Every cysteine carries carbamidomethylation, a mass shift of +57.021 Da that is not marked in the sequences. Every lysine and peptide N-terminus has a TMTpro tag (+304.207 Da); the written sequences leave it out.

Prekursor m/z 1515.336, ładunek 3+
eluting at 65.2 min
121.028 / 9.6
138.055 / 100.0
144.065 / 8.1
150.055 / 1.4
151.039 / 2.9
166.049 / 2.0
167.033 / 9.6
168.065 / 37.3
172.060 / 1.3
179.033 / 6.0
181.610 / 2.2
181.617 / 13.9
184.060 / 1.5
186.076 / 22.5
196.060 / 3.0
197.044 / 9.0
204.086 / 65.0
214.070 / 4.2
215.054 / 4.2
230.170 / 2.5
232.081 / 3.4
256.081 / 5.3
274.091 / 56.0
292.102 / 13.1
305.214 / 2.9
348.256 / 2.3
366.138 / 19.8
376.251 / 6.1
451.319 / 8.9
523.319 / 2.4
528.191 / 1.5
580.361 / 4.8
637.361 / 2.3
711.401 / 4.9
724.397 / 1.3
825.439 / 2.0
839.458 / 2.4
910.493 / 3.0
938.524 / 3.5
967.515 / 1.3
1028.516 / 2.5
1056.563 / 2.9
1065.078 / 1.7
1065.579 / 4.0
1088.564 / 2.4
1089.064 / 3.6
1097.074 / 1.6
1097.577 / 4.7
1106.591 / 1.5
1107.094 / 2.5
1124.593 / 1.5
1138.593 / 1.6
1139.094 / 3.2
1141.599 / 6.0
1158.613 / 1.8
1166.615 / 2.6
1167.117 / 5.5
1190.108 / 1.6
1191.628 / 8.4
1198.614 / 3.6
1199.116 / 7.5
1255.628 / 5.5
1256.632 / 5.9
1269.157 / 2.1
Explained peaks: HexNAc fragment oxonium = 138.055 | HexNAc fragment oxonium = 144.065 | HexNAc-2H2O oxonium = 168.065 | HexNAc-H2O oxonium = 186.076 | HexNAc oxonium = 204.086 | whole tag = 305.214 | a(1) = 348.256 | HexHexNAc oxonium = 366.138 | b(1) = 376.251 | y(1) = 451.319 | b(2) = 523.319 | Hex2HexNAc oxonium = 528.191 | y(2) = 580.361 | b(3) = 637.361 | y(3) = 711.401 | b(4) = 724.397 | b(5) = 825.439 | y(4) = 839.458 | y(5) = 910.493 | b(6) = 938.524 | Y0²⁺ = 1097.074 | y(8)-CH4SO = 1191.628 | Y1²⁺ = 1198.614 | Y1²⁺ iso1 = 1199.116 | y(8) = 1255.628 | y(8) iso1 = 1256.632
What it could be:
1. AFNSTLPTM(ox)AQMEK plus an N-glycan near 2351 Da; its composition is open 90%
Neutral mass: 4542.986 Da

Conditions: Sample species: Homo sapiens. Recorded for this sample: strain: RPE1; material: cells; tmt mix: wild type and Cdh1 mutant, barasertib and untreated. Protease: trypsin. MS2 spectra: HCD, acquired on Orbitrap Eclipse.